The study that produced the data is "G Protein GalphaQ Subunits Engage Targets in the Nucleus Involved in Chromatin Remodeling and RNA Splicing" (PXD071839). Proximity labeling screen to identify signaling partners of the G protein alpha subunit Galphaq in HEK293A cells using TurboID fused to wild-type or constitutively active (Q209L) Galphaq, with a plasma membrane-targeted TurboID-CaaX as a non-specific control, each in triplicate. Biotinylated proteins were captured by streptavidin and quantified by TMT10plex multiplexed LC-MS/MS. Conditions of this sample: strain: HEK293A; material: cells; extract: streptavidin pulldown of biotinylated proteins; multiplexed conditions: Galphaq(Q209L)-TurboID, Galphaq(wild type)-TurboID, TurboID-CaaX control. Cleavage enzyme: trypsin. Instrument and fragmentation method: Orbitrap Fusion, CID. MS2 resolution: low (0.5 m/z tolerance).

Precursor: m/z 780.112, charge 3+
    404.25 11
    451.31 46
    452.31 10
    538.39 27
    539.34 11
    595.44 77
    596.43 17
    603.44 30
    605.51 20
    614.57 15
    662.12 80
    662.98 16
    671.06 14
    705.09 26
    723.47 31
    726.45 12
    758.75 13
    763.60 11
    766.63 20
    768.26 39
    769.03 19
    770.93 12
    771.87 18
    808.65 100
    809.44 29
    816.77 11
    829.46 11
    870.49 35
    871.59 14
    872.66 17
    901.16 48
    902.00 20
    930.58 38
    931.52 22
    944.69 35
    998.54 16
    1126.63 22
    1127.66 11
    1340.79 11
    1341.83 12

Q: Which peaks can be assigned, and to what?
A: 404.25 is b1, 451.31 is y1, 452.31 is y1 iso1, 538.39 is y2, 539.34 is y2 iso1, 595.44 is y3, 596.43 is y3 iso1, 603.44 is b3, 605.51 is b9-H2O++, 614.57 is b9++, 662.12 is b10-H2O++, 671.06 is b10++, 705.09 is y10++, 723.47 is y4, 808.65 is b12++, 829.46 is b5, 870.49 is y5, 871.59 is y5 iso1, 872.66 is b13++, 901.16 is b14++, 930.58 is b6, 931.52 is b6 iso1, 944.69 is b15++, 998.54 is y6, 1126.63 is b8, 1127.66 is b8 iso1, 1340.79 is b10, 1341.83 is b10 iso1

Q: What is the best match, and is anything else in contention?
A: [TMTpro]-VAQPETPVTLQFQGSK[TMTpro]
P(correct): 0.99

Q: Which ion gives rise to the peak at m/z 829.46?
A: At m/z 829.46 the ion is b5, which denotes the first 5 residues (VAQPE), charge 1+.

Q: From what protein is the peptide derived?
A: E1A-binding protein p400 (EP400, Q96L91), residues 1619 to 1634.

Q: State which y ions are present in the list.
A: y1, y2, y3, y4, y5, y6 and y10.

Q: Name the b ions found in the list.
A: b1, b3, b5, b6, b8, b9, b10, b12, b13, b14 and b15.